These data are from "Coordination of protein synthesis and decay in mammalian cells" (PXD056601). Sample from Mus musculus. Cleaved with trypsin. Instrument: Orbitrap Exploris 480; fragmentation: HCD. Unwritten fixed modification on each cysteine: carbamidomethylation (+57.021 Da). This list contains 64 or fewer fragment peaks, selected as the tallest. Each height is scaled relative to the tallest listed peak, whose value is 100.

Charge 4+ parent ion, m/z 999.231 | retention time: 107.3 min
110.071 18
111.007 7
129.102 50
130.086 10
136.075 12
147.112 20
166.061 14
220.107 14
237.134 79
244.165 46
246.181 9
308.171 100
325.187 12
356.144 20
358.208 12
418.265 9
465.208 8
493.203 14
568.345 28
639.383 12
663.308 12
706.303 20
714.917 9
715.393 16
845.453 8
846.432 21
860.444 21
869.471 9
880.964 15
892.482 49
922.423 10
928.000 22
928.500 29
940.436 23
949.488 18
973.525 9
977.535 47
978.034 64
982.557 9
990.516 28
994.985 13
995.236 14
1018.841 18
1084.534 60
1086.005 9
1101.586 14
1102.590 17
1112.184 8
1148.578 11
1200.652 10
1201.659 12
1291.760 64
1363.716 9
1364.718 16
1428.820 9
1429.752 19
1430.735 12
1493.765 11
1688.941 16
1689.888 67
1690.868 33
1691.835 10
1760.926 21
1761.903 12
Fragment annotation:
m/z 1084.534: y19++
m/z 129.102: y1-H2O
m/z 940.436: b9
m/z 846.432: y15++
m/z 147.112: y1
m/z 1429.752: y13
m/z 110.071: imm H
m/z 1018.841: y28+++
m/z 715.393: y13++
m/z 995.236: p-NH3++++ isotope
m/z 994.985: p-NH3++++
m/z 136.075: imm Y
m/z 1148.578: y20++
m/z 922.423: b26+++
m/z 130.086: y1-NH3
m/z 246.181: y2
m/z 1086.005: b21-NH3++
m/z 418.265: y4
m/z 1112.184: b31+++
Suggested sequence: LSLEGDHSTPPSAYGSVKPYTN(+0.98)FDAERDALNIETAVK (85%)
Modified residues: deamidation on N22; Chemical formula: C175H269N45O62; Share of listed intensity explained: 25%; Bond coverage: 10 of 36; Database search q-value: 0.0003; From protein: Annexin A2 (Anxa2, P07356); Residues: 11-47; Protein's organism: Mus musculus; Measured neutral mass: 3992.895 Da; Order taken from the database: L1-T9, P10-V17, P19-N22, F23-D24, A25-E26, R27-N31, I32-E33, T34-A35